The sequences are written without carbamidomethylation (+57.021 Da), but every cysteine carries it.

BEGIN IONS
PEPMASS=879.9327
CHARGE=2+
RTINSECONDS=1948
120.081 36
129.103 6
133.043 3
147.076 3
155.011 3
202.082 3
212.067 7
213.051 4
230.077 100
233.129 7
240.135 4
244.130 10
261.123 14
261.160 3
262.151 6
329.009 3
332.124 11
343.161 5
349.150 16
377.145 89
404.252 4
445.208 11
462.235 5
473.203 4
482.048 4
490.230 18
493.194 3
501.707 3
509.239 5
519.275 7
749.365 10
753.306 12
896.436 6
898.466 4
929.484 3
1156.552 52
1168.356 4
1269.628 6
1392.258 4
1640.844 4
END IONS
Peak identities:
* 120.08 = immonium F
* 129.10 = y1-18
* 202.08 = a2
* 212.07 = b2-18
* 213.05 = b2-17
* 230.08 = b2
* 233.13 = internal PY-28
* 261.12 = internal PY
* 261.16 = internal FL
* 349.15 = a3
* 377.15 = b3
* 404.25 = y3
* 462.24 = a4
* 473.20 = b4-17
* 490.23 = b4
* 493.19 = internal FTED
* 509.24 = internal PYFT
* 519.28 = y4
* 749.37 = y6
* 753.31 = internal PYFTED
* 896.44 = y7
* 1156.55 = y9
* 1269.63 = y10
Top hit: NN(deam)FLLPYFTEDEKK, 70%; else N(deam)NFLLPYFTEDEKK, 25%
The site of the modification is ambiguous.
Protein match: Klotho (KL, Q9UEF7)
Location: 782-795
Protein's organism: Homo sapiens
Observed mass: 1757.851 Da

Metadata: The sample was taken from Homo sapiens. Experimental condition: method: PRM, Q Exactive, gel band 75-150 kDa; material: recombinant human full-length alpha-Klotho protein (control). Protein digestion was performed with trypsin. The peptide ions were fragmented by HCD.